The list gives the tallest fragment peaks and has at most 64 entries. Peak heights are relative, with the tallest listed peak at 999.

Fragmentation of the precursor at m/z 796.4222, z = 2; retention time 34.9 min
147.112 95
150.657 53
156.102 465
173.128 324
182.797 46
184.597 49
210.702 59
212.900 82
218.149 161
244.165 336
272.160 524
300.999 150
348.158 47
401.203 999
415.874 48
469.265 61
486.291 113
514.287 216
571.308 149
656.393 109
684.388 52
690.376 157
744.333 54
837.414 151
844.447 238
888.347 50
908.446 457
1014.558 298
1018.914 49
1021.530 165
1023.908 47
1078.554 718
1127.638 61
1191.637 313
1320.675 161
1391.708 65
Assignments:
y1 +K	147.112
y2 +A	218.149
y8	690.376
y9 +M[Oxidation]	837.414
y10 +A	908.446
y11 +I	1021.530
y12 +G	1078.554
y13 +I	1191.637
y14 +E	1320.675
y15 +A	1391.708
b2 +K[Lactyl]A	272.160
b3 +E	401.203
b4 +I	514.287
b5 +G	571.308
b6 +I	684.388
y10-CH4SO	844.447
y12-CH4SO	1014.558
y13-CH4SO	1127.638
a1	173.128
a2	244.165
a4	486.291
a6	656.393
Best hit: K[Lactyl]AEIGIAM[Oxidation]GSGTAVAK
Reliability: 0.90
Modifications: lactylation on K1 and oxidation on M8; Chemical formula: C67H118N18O24S; Theoretical neutral mass: 1590.8287 Da; Mass error: +0.7 ppm; Intensity explained: 82%; Bonds covered: 10 of 15; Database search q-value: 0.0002; Precursor neutral mass: 1590.830 Da; Order not shown by the fragments: G9-V14

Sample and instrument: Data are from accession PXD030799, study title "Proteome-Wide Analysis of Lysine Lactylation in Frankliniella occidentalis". The sample originates from Frankliniella sp. BIOUG14947-G11. Experimental condition: material: whole insect; extract: anti-lactyllysine immunoaffinity enrichment. Digested with trypsin. How were the spectra acquired? On Q Exactive HF, using HCD.